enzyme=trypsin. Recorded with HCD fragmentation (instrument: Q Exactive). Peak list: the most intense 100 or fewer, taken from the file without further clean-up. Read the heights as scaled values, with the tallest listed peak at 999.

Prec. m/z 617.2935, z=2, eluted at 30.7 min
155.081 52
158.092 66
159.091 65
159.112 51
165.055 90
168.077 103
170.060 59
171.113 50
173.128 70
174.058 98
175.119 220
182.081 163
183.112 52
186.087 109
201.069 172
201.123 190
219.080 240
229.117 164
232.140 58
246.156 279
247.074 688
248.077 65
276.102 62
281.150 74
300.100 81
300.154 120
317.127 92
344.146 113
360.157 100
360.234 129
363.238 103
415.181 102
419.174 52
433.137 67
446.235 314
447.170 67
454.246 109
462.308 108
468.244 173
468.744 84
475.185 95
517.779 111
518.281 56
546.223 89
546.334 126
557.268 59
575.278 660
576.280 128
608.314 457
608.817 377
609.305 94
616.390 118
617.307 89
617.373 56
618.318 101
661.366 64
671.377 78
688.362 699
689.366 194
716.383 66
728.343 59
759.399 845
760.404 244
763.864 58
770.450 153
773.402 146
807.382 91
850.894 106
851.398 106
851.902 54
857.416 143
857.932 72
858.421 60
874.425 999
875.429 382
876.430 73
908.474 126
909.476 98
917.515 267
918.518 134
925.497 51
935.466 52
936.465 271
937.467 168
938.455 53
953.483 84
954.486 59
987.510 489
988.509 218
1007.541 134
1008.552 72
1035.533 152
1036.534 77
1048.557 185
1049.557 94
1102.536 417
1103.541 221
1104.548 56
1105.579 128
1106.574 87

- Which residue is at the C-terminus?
  The residue is arginine (R).

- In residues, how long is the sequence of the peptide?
  A total of 11 residues.

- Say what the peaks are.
  175.12 (y1) | 246.16 (y2) | 446.24 (y4) | 575.28 (y5) | 688.36 (y6) | 759.40 (y7) | 874.43 (y8) | 987.51 (y9) | 1102.54 (y10) | 247.07 (b2) | 360.16 (b3) | 475.19 (b4) | 546.22 (b5) | 158.09 (y1-NH3) | 557.27 (y5-H2O) | 219.08 (a2) | 201.12 (int(DL-CO)) | 229.12 (int(DL)) | 300.15 (int(LDA)) | 344.15 (int(DLD)) | 415.18 (int(DLDA)) | 248.08 (b2 iso1) | 576.28 (y5 iso1) | 689.37 (y6 iso1) | 760.40 (y7 iso1) | 875.43 (y8 iso1) | 876.43 (y8 iso2) | 988.51 (y9 iso1) | 1103.54 (y10 iso1) | 1104.55 (y10 iso2)

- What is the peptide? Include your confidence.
  MDLDALEAEAR
Confidence: 99%